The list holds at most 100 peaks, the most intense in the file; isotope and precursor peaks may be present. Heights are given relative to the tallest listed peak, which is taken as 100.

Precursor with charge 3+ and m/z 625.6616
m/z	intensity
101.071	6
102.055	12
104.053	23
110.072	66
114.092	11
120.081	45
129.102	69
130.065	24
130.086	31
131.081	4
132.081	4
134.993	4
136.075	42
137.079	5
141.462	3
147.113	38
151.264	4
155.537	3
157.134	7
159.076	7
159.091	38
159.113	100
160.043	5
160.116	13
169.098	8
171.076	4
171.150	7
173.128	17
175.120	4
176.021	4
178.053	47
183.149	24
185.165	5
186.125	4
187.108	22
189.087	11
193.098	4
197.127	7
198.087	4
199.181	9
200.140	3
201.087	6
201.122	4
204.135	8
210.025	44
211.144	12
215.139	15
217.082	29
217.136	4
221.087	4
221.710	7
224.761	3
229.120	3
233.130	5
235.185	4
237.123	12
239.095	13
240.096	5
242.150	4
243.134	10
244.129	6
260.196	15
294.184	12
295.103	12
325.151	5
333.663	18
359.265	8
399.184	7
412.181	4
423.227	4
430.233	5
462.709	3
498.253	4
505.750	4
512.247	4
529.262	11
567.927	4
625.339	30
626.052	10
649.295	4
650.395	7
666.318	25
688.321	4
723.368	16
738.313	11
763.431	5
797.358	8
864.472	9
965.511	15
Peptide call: KGDEVHMLTTGEFAVLK
Probability: 99%
Modifications: none | Formula: C83H135N21O26S | Calculated monoisotopic mass: 1873.9608 Da | Matched intensity: 34% | Precursor neutral mass: 1873.963 Da
Assignments:
  129.10 y1-H2O
  110.07 imm. H
  120.08 imm. F
  147.11 y1
  130.09 y1-NH3
  666.32 b6
  104.05 imm. M
  333.66 b6++
  260.20 y2
  102.06 imm. E
  529.26 b5
  864.47 y8
  359.27 y3
  169.10 b2-NH3
  797.36 b7
  399.18 b7++
  325.15 b6-NH3++
  763.43 y7
  649.30 b6-NH3
  412.18 b4-H2O
  186.13 b2

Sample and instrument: The protein sample was treated with trypsin for digestion. These spectra were measured on Orbitrap Fusion. Charge deconvolution was applied to those fragments whose charge was readable.